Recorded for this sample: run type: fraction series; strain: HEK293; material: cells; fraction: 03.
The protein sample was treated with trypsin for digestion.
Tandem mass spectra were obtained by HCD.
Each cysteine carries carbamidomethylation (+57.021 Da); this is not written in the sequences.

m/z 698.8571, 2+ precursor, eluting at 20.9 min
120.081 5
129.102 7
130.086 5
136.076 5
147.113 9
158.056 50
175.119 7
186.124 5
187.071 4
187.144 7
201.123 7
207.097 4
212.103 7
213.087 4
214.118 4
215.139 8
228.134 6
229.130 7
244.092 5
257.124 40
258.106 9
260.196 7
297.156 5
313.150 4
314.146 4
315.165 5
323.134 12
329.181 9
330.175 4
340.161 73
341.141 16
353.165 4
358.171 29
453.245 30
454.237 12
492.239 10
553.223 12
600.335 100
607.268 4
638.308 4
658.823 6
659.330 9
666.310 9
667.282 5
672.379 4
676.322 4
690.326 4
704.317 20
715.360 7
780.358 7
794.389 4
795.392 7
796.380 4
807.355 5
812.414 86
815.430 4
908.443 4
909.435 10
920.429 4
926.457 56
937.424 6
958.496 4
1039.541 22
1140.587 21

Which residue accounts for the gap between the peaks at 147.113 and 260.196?
For a gap of 113.083, the match is leucine or isoleucine (L/I), with residue mass 113.084.

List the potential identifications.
{"[Carbamyl]-NVTLNPDPNEIK": 0.99}

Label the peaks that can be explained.
y1-H2O+: 129.102
y1-NH3+: 130.086
y1+: 147.113
b1+: 158.056
TL-CO internal: 187.144
VT internal: 201.123
NP internal: 212.103
PD internal: 213.087
TL internal: 215.139
LN internal: 228.134
a2+: 229.130
NE internal: 244.092
b2+: 257.124
y2+: 260.196
TLN internal: 329.181
a3+: 330.175
b3-H2O+: 340.161
b3-NH3+: 341.141
b3+: 358.171
b4-H2O+: 453.245
PDPNE internal: 553.223
y5+: 600.335
PDPNEI internal: 666.310
y6+: 715.360
b7-NH3+: 780.358
y7-NH3+: 795.392
y7+: 812.414
y8-H2O+: 908.443
y8-NH3+: 909.435
y8+: 926.457
y9+: 1039.541
y10+: 1140.587

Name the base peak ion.
The m/z 600.335 peak is y5+, meaning the last 5 residues (PNEIK), charge 1+.

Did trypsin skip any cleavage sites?
There are none.

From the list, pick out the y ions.
y1, y2, y5, y6, y7, y8, y9 and y10.